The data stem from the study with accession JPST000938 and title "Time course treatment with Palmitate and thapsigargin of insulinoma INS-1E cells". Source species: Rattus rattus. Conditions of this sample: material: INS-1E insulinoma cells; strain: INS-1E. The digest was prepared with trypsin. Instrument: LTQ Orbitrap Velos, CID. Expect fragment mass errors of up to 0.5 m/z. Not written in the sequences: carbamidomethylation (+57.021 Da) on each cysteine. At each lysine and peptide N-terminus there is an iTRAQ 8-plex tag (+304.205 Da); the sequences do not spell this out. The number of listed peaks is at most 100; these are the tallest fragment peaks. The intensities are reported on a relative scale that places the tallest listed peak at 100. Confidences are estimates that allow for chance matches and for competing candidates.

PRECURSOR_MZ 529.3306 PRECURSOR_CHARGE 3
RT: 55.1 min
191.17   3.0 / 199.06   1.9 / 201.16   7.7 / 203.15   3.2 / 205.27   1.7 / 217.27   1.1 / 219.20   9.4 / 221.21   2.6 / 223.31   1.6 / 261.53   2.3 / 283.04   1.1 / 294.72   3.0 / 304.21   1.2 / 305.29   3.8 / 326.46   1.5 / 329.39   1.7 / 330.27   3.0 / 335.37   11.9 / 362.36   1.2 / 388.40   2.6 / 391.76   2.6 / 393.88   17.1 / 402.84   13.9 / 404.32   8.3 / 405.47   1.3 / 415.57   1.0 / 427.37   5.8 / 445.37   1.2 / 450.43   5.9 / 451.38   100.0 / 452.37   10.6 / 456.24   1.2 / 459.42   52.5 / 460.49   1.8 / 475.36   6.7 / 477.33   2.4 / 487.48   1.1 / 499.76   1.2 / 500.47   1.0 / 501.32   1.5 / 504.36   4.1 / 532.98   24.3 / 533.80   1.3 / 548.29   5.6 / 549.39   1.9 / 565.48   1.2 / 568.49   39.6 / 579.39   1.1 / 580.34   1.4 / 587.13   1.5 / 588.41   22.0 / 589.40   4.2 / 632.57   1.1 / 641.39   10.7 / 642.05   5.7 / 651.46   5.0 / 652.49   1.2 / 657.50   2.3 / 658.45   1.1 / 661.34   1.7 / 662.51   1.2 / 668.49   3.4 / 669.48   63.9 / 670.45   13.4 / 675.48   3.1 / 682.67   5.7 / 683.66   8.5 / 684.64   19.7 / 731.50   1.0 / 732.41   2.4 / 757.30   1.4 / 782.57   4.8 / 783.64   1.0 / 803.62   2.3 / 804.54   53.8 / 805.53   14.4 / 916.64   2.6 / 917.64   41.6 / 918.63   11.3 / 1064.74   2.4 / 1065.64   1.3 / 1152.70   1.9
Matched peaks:
y3^2	335.37
y4^2	391.76
b5-H2O^2	393.88
b5^2	402.84
b1	404.32
b1 13C	405.47
b6-H2O^2	450.43
y1	451.38
y1 13C	452.37
b6^2	459.42
b2	475.36
y2-H2O	504.36
b7^2	532.98
b8^2	568.49
b3	588.41
b3 13C	589.40
y3-H2O	651.46
y3-H2O 13C	652.49
b4-H2O	657.50
b4-H2O 13C	658.45
y3	669.48
y3 13C	670.45
b4	675.48
y4	782.57
y4 13C	783.64
b5	804.54
b5 13C	805.53
b6	917.64
b6 13C	918.63
b7	1064.74
b7 13C	1065.64
Sequences that fit:
#1 VAISELFAK | confident, 99%
Mass error: -0.1 ppm
Intensity explained: 78%
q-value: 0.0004
Protein: Nucleolin (Ncl, P13383)
Observed mass: 1584.970 Da
Residues whose order the peaks leave open: none